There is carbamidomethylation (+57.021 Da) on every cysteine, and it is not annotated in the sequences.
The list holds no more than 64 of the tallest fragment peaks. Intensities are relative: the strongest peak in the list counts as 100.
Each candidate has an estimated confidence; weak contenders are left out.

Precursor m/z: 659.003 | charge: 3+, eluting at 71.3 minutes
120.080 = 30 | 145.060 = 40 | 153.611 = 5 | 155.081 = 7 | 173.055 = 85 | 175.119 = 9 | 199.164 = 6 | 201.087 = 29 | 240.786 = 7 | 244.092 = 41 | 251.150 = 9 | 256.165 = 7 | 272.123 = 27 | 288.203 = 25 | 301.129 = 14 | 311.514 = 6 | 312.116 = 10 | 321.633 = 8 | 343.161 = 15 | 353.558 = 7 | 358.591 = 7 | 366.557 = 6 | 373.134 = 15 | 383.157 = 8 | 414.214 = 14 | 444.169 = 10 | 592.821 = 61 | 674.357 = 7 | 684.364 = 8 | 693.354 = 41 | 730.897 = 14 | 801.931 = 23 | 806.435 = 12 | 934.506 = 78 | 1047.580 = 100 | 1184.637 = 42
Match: [Carbamyl]-EAEAAIYHLQLFEELR
Estimated probability: 90%
Elemental formula: C89H135N23O28; Bond coverage: 13 of 15; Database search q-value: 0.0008; Source protein: Pyruvate kinase PKM (PKM, P14618); Precursor neutral mass: 1973.987 Da; Order taken from the database: F12-E14
Peak labels:
120.080 = 30 (imm(F)) | 145.060 = 40 (a1) | 153.611 = 5 (none) | 155.081 = 7 (none) | 173.055 = 85 (b1) | 175.119 = 9 (y1) | 199.164 = 6 (none) | 201.087 = 29 (int. AE) | 240.786 = 7 (none) | 244.092 = 41 (b2) | 251.150 = 9 (int. HL) | 256.165 = 7 (int. AAI) | 272.123 = 27 (int. AEA) | 288.203 = 25 (y2) | 301.129 = 14 (int. YH) | 311.514 = 6 (none) | 312.116 = 10 (none) | 321.633 = 8 (none) | 343.161 = 15 (int. AEAA) | 353.558 = 7 (none) | 358.591 = 7 (none) | 366.557 = 6 (none) | 373.134 = 15 (b3) | 383.157 = 8 (none) | 414.214 = 14 (int. IYH) | 444.169 = 10 (b4) | 592.821 = 61 (y9(2+)) | 674.357 = 7 (y10(2+)) | 684.364 = 8 (none) | 693.354 = 41 (y5) | 730.897 = 14 (y11(2+)) | 801.931 = 23 (y13(2+)) | 806.435 = 12 (y6) | 934.506 = 78 (y7) | 1047.580 = 100 (y8) | 1184.637 = 42 (y9)

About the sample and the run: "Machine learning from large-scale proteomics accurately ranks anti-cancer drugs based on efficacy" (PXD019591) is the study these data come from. The sample was obtained from Homo sapiens. Sample details: material: cancer cell line. For digestion, trypsin was used. Mass spectrometer used: Q Exactive Plus.